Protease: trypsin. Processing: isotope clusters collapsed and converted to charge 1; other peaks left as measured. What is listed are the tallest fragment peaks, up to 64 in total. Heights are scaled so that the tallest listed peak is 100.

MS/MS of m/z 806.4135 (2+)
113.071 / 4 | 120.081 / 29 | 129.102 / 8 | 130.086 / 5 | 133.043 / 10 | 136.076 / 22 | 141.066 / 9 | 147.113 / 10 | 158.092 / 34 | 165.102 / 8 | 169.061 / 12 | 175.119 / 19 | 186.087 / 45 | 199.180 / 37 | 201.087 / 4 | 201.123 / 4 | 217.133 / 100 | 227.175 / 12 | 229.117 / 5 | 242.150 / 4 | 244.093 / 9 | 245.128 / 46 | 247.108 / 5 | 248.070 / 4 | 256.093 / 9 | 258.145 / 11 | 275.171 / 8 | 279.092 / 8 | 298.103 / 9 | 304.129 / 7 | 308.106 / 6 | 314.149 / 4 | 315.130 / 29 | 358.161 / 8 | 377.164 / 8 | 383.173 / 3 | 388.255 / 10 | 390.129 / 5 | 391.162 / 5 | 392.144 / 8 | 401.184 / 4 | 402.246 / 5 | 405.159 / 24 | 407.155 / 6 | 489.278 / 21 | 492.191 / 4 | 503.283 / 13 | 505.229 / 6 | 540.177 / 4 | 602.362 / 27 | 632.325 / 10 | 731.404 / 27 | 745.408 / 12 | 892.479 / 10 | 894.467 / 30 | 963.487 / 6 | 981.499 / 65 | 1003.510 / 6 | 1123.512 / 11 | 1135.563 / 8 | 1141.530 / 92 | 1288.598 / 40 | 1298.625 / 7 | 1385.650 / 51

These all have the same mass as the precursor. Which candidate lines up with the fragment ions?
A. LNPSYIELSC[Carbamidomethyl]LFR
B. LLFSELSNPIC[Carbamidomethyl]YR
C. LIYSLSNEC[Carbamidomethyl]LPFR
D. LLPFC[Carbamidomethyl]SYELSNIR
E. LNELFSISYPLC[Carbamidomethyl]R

Option D, LLPFC[Carbamidomethyl]SYELSNIR.

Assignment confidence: 99%
Fragment annotation: 175.119 -> y1; 402.246 -> y3; 489.278 -> y4; 602.362 -> y5; 731.404 -> y6; 894.467 -> y7; 981.499 -> y8; 1141.530 -> y9; 1288.598 -> y10; 1385.650 -> y11; 227.175 -> b2; 158.092 -> y1-NH3; 963.487 -> y8-H2O; 1123.512 -> y9-H2O; 199.180 -> a2; 201.123 -> internal-LS; 217.133 -> internal-PF-CO; 245.128 -> internal-PF; 248.070 -> internal-C[Carbamidomethyl]S; 308.106 -> internal-FC[Carbamidomethyl]; 405.159 -> internal-PFC[Carbamidomethyl]; 492.191 -> internal-PFC[Carbamidomethyl]S; 540.177 -> internal-C[Carbamidomethyl]SYE; 120.081 -> F immonium; 133.043 -> C(cam) immonium; 136.076 -> Y immonium